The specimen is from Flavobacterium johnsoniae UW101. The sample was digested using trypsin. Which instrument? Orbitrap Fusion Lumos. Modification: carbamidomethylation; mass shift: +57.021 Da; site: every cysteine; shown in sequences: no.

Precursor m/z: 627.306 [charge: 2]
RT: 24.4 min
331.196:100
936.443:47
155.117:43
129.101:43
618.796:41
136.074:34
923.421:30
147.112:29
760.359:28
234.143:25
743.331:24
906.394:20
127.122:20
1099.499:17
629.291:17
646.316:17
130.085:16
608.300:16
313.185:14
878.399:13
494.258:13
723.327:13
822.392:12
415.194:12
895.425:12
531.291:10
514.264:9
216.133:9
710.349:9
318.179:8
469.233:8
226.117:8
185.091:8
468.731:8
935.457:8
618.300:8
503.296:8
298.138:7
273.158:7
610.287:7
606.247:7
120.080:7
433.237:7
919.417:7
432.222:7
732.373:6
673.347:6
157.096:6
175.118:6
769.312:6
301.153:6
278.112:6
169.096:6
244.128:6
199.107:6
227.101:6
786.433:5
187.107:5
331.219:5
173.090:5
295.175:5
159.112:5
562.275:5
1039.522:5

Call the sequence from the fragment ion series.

A neutral mass of 1252.597 Da follows from the precursor at m/z 627.306 with charge 2+.

Reading the y ions from the C-terminus, with water plus a proton (19.018) as the start:
y1 147.112: +128.094 = K
y2 234.143: +87.031 = S
y3 331.196: +97.053 = P
y4 494.258: +163.062 = Y
y5 608.300: +114.042 = N
y6 723.327: +115.027 = D
y7 822.392: +99.065 = V
y8 936.443: +114.051 = N
y9 1099.499: +163.056 = Y
What is left from the last y ion to MH+: 154.11 = K with the terminal +26.02

b fragments, read from the N-terminus, starting with one proton (1.007):
b1 155.117: +154.110 = K with the terminal +26.02
b2 318.179: +163.062 = Y
b3 432.222: +114.043 = N
b4 531.291: +99.069 = V
b5 646.316: +115.025 = D
b6 760.359: +114.043 = N
b7 923.421: +163.062 = Y
Taking water and the last b ion from MH+ leaves 312.17 = residues left unassigned

Matched to [Delta:H(2)C(2)]-KYNVDNYPSK, 1252.609 Da calc.

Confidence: 90%
What each peak is:
a1	127.122
y1-H2O	129.101
y1-NH3	130.085
imm. Y	136.074
y1	147.112
b1	155.117
int PS-CO	157.096
int PS	185.091
y2-H2O	216.133
y2	234.143
int YN	278.112
b2-NH3	301.153
y3-H2O	313.185
b2	318.179
y3	331.196
b3-NH3	415.194
b3	432.222
y4	494.258
a4	503.296
b4-NH3	514.264
b4	531.291
y5	608.300
parent-H2O(2+)	618.300
parent-NH3(2+)	618.796
b5-NH3	629.291
b5	646.316
y6	723.327
b6-NH3	743.331
b6	760.359
y7	822.392
a7	895.425
b7-NH3	906.394
y8-NH3	919.417
b7	923.421
y8	936.443
y9	1099.499